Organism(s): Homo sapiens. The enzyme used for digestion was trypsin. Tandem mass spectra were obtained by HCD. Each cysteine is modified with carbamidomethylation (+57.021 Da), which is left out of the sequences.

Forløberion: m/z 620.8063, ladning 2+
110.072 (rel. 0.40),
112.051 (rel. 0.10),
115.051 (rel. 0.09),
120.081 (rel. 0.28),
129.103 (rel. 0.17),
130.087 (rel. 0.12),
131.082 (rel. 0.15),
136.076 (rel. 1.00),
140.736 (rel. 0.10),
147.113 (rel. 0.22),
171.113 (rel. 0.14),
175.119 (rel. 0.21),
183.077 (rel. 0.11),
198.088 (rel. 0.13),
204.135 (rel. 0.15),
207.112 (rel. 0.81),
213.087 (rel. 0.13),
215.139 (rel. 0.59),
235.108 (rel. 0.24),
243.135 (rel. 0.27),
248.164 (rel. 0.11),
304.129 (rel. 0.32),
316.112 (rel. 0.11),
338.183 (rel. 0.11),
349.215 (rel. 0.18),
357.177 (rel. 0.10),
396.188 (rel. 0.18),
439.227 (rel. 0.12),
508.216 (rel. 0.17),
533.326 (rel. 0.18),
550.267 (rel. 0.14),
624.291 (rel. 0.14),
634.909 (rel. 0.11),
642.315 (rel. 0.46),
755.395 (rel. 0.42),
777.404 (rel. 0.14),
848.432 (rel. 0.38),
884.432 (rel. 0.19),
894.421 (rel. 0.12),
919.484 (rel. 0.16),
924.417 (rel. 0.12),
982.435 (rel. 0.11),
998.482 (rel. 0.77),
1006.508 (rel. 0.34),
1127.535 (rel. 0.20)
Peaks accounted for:
ion	m/z
y1-H2O	129.103
y1-NH3	130.087
immonium Y	136.076
y1	147.113
a2	207.112
b2	235.108
y2	248.164
b3-H2O	304.129
int. AED	316.112
y5	533.326
y7	777.404
y8	848.432
y9	919.484
y10	1006.508
Best hit: AYSAAEDALTTK (0.99)
Modifications: none; Chemical formula: C53H85N13O21; Cleavages seen: 7 of 11; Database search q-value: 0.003; Protein: Ketimine reductase mu-crystallin (CRYM, Q14894); Protein positions: 64-75; Species: Homo sapiens; Observed mass: 1239.598 Da; Cleavage: one end was not made by the enzyme; Order taken from the database: A1-Y2, E6-D7, A8-T10